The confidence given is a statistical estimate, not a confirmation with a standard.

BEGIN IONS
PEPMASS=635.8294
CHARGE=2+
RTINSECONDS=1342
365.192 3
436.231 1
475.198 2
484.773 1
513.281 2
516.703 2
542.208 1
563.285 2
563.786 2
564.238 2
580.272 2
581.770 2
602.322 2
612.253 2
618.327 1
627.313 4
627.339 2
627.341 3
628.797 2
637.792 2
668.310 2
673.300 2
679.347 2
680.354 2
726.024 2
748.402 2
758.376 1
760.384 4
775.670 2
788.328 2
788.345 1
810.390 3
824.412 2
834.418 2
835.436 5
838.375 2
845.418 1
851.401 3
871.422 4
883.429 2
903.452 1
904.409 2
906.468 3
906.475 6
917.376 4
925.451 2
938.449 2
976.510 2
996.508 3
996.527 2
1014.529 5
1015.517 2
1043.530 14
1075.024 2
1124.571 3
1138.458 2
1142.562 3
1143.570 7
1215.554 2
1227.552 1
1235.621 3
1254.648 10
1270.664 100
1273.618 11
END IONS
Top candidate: NIHASGVC(+57.02)VVSK
Reliability: 0.90
Modified residues: carbamidomethylation on C8 | Explained intensity: 52% | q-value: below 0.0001 | Observed mass: 1269.644 Da | Residues whose order the peaks leave open: N1-I2, G6-V7, C8-V9, V10-S11
Peak labels:
748.402: y7
835.436: y8
906.475: y9
1043.530: y10
365.192: b3
436.231: b4
679.347: b7
938.449: b9
1124.571: b11
627.313: prec-NH3++
1270.664: prec

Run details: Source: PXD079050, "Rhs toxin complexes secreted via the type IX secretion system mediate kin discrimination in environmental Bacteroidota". The sample comes from Chryseobacterium nematophagum. Conditions of this sample: material: culture supernatant (secreted proteins); time: overnight culture; extract: TCA precipitation. The proteins had been digested by trypsin. Analysis was carried out on timsTOF HT.